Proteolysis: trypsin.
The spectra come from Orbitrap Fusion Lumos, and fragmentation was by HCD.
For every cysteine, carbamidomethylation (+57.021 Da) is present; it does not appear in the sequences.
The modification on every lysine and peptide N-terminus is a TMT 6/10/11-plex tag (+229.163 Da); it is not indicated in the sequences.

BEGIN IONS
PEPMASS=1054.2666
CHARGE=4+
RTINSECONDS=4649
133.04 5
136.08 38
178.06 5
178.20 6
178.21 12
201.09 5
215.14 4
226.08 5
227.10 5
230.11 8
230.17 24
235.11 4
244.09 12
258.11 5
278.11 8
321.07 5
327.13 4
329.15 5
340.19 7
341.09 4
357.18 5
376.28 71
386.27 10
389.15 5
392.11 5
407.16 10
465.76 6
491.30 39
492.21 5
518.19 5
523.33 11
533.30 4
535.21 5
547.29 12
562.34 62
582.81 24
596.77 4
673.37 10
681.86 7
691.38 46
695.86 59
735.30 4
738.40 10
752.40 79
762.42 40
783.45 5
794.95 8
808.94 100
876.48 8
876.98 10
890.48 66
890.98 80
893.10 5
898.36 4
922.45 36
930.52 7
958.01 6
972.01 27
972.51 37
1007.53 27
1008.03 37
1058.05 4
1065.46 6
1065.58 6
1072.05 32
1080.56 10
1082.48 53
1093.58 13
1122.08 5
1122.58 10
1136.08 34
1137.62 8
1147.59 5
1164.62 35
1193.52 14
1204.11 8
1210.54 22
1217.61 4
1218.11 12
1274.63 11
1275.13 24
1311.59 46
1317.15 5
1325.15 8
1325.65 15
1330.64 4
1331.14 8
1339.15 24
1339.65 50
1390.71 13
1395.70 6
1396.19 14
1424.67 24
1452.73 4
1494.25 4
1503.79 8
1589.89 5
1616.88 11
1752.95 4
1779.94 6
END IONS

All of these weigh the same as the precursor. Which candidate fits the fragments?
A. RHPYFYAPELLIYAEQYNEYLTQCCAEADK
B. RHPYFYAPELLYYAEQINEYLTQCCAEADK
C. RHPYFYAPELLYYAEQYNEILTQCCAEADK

C

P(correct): 99%
Identified fragments: [(808.94, "b11^2"), (890.98, "b12^2+i"), (752.40, "b10^2"), (376.28, "y1"), (890.48, "b12^2"), (562.34, "y3"), (695.86, "b9^2"), (1082.48, "y7"), (1339.65, "b19^2+i"), (1311.59, "y9"), (691.38, "y4"), (762.42, "y5"), (491.30, "y2"), (136.08, "imm. Y"), (972.51, "b13^2+i"), (1008.03, "b14^2+i"), (922.45, "y6"), (1164.62, "b7"), (1136.08, "b16^2"), (1072.05, "b15^2"), (972.01, "b13^2"), (1007.53, "b14^2"), (1275.13, "b18^2+i"), (1339.15, "b19^2"), (230.17, "tag ion"), (1424.67, "y10"), (582.81, "b7^2"), (1210.54, "y8"), (1396.19, "b20^2+i"), (1193.52, "y8-NH3"), (1093.58, "b6"), (1390.71, "b9"), (547.29, "b6^2"), (244.09, "int(NE)"), (523.33, "b2"), (1616.88, "b11"), (1274.63, "b18^2"), (386.27, "b1"), (673.37, "y4-H2O"), (407.16, "int(YNE)"), (1503.79, "b10"), (1331.14, "b19-NH3^2+i"), (278.11, "int(YN)"), (230.11, "int(TQ)"), (340.19, "int(PEL)"), (930.52, "b5"), (465.76, "b5^2"), (1779.94, "b12"), (1065.46, "y7-NH3"), (1395.70, "b20^2"), (1065.58, "a6"), (201.09, "int(AE)"), (258.11, "int(EQ)"), (783.45, "b4"), (226.08, "int(NE-H2O)"), (389.15, "int(YNE-H2O)"), (321.07, "int(CC)"), (893.10, "b19^3"), (392.11, "int(CCA)"), (133.04, "imm. C(cam)"), (357.18, "int(NEI)"), (1147.59, "b7-NH3"), (329.15, "int(AEQ)"), (492.21, "int(YAEQ)"), (535.21, "int(EQYN)"), (227.10, "int(PE)"), (596.77, "y8-H2O^2"), (235.11, "int(YA)"), (1217.61, "b17^2"), (215.14, "int(LT)"), (327.13, "int(YY)"), (1330.64, "b19-NH3^2"), (1494.25, "b22-NH3^2")]